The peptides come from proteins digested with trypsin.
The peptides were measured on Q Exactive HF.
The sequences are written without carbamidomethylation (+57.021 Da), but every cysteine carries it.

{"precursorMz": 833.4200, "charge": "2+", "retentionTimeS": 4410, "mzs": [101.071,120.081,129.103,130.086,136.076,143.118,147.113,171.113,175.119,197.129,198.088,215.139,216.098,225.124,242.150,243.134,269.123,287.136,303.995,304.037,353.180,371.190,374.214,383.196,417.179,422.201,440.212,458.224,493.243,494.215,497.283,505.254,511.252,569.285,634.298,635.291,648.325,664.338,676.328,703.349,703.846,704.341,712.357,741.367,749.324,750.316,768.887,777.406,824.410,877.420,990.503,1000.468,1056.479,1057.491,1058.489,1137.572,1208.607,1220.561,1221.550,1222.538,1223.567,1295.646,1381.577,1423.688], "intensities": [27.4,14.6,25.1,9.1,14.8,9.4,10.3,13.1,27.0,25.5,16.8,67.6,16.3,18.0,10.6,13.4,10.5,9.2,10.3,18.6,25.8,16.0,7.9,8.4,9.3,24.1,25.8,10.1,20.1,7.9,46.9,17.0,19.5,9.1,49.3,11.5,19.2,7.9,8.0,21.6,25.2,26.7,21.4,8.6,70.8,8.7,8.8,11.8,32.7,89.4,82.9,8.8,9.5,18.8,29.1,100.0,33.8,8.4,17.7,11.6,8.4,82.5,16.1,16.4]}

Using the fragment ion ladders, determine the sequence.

The precursor ion (m/z 833.4200, charge 2+) has a neutral mass of 1664.825 Da.

y series from the C-terminal end, starting value H2O + H+ (19.018):
y1 175.119: +156.101 = R
y3 374.214: +199.095 = possibly A + Q
y4 505.254: +131.040 = M
y5 634.298: +129.044 = E
y6 749.324: +115.026 = D
y7 877.420: +128.096 = K
y8 990.503: +113.083 = L/I
y9 1137.572: +147.069 = F
y10 1208.607: +71.035 = A
y11 1295.646: +87.039 = S
y12 1423.688: +128.042 = Q
Delta (MH+ - last y): 242.14 = possibly E + L/I, or K + N

b series, reading in from the N-terminus, initial value a proton (1.007):
b2 243.134: +242.127 = possibly E + L/I, or K + N
b3 371.190: +128.056 = Q
b4 458.224: +87.034 = S
b6 676.328: +218.104 = possibly A + F

Putting the steps together: [242.127 Da]QSAFLKDEM[199.095 Da]R. This is not a full sequence. Each L may be isoleucine.

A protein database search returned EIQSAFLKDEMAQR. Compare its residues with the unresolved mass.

242.127 = EI (calculated 242.127)
199.095 = AQ (calculated 199.096)
The peptide's calculated mass is 1664.819 Da.

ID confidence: 99%
Peak identities:
101.07 → imm Q
120.08 → imm F
175.12 → y1
198.09 → internal-QS-H2O
215.14 → a2
216.10 → internal-QS
225.12 → b2-H2O
242.15 → internal-IQ
243.13 → b2
269.12 → internal-QSA-H2O
287.14 → internal-QSA
353.18 → b3-H2O
371.19 → b3
374.21 → y3
440.21 → b4-H2O
458.22 → b4
505.25 → y4
511.25 → b5-H2O
569.29 → y9²⁺
634.30 → y5
648.33 → y11²⁺
676.33 → b6
703.35 → y12-H2O²⁺
703.85 → y12-NH3²⁺
712.36 → y12²⁺
749.32 → y6
768.89 → y13²⁺
824.41 → parent-H2O²⁺
877.42 → y7
990.50 → y8
1137.57 → y9
1208.61 → y10
1295.65 → y11
1423.69 → y12